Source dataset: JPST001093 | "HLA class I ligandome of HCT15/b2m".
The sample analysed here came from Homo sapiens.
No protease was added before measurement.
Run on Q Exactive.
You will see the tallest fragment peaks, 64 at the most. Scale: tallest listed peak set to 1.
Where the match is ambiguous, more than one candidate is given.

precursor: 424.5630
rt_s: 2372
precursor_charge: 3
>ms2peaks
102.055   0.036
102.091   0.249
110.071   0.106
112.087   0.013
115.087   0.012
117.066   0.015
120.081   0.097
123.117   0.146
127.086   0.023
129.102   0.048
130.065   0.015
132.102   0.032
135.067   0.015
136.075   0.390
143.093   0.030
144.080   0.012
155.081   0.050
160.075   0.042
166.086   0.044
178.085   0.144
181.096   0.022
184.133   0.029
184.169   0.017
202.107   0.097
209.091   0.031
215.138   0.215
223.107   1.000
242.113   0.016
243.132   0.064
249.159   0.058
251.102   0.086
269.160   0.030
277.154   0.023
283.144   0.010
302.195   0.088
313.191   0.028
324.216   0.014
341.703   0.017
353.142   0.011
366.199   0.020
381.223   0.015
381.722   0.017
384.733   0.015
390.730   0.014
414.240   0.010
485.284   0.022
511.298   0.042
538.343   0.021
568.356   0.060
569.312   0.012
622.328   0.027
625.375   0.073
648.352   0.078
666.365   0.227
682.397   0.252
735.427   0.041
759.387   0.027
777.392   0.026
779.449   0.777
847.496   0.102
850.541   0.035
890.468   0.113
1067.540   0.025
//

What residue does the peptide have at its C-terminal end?
Leucine or isoleucine (L/I).

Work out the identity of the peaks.
132.102 = y1 +I | 269.160 = y2 +H | 538.343 = y4 +IR | 625.375 = y5 +S | 313.191 = y5²⁺ | 682.397 = y6 +G | 341.703 = y6²⁺ | 779.449 = y7 +P | 251.102 = b2 +SY | 381.223 = y7-H2O²⁺ | 223.107 = a2 | 127.086 = internal-PG-CO | 155.081 = internal-PG | 215.138 = internal-LE-CO | 242.113 = internal-PGS | 243.132 = internal-LE | 249.159 = internal-YL-CO | 277.154 = internal-YL | 511.298 = internal-PGSIR | 648.352 = internal-PGSIRH | 102.055 = Imm-E | 110.071 = Imm-H | 112.087 = Imm-R-NH3 | 136.075 = Imm-Y

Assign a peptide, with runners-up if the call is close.
SYLEPGSIRHI, probability 0.99